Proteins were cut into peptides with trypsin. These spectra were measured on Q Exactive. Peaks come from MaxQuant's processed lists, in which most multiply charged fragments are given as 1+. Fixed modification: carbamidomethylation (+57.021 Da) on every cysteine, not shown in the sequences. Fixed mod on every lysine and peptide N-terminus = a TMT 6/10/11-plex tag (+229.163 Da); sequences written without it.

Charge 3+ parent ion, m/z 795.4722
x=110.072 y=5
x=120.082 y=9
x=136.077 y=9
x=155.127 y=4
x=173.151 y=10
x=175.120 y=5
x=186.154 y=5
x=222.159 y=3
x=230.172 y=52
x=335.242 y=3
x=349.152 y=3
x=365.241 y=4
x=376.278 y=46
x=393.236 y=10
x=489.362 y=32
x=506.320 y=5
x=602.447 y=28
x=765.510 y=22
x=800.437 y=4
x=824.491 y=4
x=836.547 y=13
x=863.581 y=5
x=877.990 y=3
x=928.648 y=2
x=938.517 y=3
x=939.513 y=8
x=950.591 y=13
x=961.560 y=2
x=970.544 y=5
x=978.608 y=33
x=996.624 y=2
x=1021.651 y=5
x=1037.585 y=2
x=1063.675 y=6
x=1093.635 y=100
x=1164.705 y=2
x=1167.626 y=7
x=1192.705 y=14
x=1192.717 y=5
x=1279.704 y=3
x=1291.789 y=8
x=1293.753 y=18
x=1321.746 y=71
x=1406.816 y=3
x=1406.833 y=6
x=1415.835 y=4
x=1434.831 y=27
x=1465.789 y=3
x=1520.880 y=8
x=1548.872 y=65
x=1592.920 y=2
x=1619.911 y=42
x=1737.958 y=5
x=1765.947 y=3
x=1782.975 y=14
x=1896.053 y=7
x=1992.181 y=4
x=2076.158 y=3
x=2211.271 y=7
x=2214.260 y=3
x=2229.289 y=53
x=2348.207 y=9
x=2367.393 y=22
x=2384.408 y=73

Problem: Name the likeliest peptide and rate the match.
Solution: YIKDDVELNAYLLK (very strong, 99%)

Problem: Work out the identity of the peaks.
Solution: 376.278 = y1, 489.362 = y2, 602.447 = y3, 765.510 = y4, 836.547 = y5, 950.591 = y6, 1063.675 = y7, 1192.717 = y8, 1291.789 = y9, 1406.816 = y10, 1992.181 = y13, 393.236 = b1, 506.320 = b2, 863.581 = b3, 978.608 = b4, 1093.635 = b5, 1192.705 = b6, 1321.746 = b7, 1434.831 = b8, 1548.872 = b9, 1619.911 = b10, 1782.975 = b11, 1896.053 = b12, 1765.947 = b11-NH3, 365.241 = a1, 1164.705 = a6, 1293.753 = a7, 1406.833 = a8, 1520.880 = a9, 2384.408 = prec, 349.152 = internal-NAY, 136.077 = immonium Y, 230.172 = tag ion

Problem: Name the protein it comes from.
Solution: DNA gyrase subunit B (gyrB, Q0KFR6), residues 573 to 586.